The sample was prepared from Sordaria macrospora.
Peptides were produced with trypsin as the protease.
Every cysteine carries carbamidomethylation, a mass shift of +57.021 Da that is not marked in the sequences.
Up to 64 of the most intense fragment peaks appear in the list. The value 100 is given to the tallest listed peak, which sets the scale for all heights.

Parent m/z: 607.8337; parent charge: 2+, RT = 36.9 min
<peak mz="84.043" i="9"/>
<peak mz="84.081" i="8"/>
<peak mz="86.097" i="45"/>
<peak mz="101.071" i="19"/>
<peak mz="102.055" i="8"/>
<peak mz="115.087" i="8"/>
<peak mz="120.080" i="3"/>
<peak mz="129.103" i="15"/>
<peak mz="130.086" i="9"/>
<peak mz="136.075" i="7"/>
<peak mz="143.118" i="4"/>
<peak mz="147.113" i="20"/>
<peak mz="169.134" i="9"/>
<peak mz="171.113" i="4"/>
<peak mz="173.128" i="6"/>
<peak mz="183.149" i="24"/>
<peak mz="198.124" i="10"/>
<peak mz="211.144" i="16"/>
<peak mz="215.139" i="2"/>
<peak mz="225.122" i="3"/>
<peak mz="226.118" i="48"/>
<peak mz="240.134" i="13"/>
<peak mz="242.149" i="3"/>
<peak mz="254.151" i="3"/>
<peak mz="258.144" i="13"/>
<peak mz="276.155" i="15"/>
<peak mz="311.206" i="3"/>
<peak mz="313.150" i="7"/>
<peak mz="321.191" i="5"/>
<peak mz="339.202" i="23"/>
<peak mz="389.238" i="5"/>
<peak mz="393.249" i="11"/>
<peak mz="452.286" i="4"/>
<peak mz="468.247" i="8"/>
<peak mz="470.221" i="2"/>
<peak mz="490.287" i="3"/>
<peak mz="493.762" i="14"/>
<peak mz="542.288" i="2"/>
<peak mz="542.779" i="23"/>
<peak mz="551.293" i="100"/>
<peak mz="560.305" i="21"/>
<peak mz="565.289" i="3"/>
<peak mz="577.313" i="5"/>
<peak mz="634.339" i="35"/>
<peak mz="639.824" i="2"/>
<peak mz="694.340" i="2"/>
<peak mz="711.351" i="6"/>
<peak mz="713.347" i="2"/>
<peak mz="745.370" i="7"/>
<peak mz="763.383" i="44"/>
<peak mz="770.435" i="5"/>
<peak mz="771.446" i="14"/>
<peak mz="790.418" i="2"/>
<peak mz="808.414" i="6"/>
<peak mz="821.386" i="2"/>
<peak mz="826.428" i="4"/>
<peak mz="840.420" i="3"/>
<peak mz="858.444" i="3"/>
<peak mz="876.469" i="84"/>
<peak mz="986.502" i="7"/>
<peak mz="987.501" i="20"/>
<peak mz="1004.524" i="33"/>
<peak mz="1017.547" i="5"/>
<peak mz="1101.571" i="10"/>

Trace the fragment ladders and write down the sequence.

Precursor m/z 607.8337, charge 2+, neutral mass 1213.653 Da.

y ladder (C-terminus first), start = water + proton (19.018):
y1 147.113: +128.095 = K
y2 276.155: +129.042 = E
y3 389.238: +113.083 = L/I
y4 490.287: +101.049 = T
y5 577.313: +87.026 = S
y6 634.339: +57.026 = G
y7 763.383: +129.044 = E
y8 876.469: +113.086 = L/I
y9 1004.524: +128.055 = Q
y10 1101.571: +97.047 = P
Interval from the last y ion to the full peptide (MH+): 113.09 = L/I

Reading from the N-terminal end, the b series starts at a proton (1.007):
b2 211.144: +210.137 = possibly L/I + P
b3 339.202: +128.058 = Q
b4 452.286: +113.084 = L/I
b(n) 826.428: +374.142 = an unresolved gap
Beyond the last b ion, up to the whole peptide (MH+, less water): 370.22 = an unresolved gap

For the matched peptide, LPQLEGSTIEK, the calculated mass is 1213.655 Da. Note that the steps do not separate L from I.

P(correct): 0.99
Annotation:
551.293 → y10++
876.469 → y8
226.118 → int(PQ)
86.097 → immonium L/I
763.383 → y7
634.339 → y6
1004.524 → y9
183.149 → a2
339.202 → b3
542.779 → y10-NH3++
147.113 → y1
987.501 → y9-NH3
101.071 → immonium Q
211.144 → b2
129.103 → y1-H2O
276.155 → y2
493.762 → y9-H2O++
258.144 → y2-H2O
1101.571 → y10
198.124 → int(PQ-CO)
130.086 → y1-NH3
84.081 → immonium K-NH3
102.055 → immonium E
468.247 → int(PQLE)
745.370 → y7-H2O
808.414 → b8-H2O
389.238 → y3
321.191 → b3-H2O
577.313 → y5
826.428 → b8
452.286 → b4
490.287 → y4
311.206 → a3
242.149 → int(QL)
542.288 → y10-H2O++
215.139 → int(TI)